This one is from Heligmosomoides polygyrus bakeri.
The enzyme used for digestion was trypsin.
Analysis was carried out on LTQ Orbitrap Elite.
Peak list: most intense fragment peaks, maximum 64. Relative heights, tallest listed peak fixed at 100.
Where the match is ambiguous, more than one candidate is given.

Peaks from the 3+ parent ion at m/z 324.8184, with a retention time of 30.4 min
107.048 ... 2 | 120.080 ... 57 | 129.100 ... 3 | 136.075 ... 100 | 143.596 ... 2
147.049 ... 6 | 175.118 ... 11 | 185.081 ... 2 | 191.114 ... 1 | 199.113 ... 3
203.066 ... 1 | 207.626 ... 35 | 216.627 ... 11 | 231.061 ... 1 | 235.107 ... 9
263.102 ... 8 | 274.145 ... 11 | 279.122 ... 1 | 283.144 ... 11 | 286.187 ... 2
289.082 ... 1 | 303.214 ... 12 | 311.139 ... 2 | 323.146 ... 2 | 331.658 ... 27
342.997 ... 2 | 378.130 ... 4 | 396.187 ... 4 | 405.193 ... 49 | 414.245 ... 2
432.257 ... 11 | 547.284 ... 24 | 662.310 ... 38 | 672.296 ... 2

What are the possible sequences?
YFDDEKR (almost certain, 99%)

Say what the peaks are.
immonium F (120.08), immonium Y (136.08), y(2)-NH3++ (143.60), y(1)+ (175.12), internal DD-CO (203.07), y(3)-H2O++ (207.63), internal DD (231.06), internal FD-CO (235.11), internal FD (263.10), y(4)++ (274.15), a(2)+ (283.14), y(2)-NH3+ (286.19), y(2)+ (303.21), b(2)+ (311.14), y(5)-NH3++ (323.15), y(5)++ (331.66), internal FDD (378.13), y(6)-H2O++ (396.19), y(6)++ (405.19), y(3)-H2O+ (414.25), y(3)+ (432.26), y(4)+ (547.28), y(5)+ (662.31)

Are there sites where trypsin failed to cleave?
After K6; 1 in total.

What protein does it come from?
Calreticulin (crt, Q0VJ74), residues 52 to 58.

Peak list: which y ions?
y1, y2, y3, y4, y5 and y6.

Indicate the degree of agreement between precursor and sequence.
Calculation gives m/z 324.8189, hence an error of -1.5 ppm.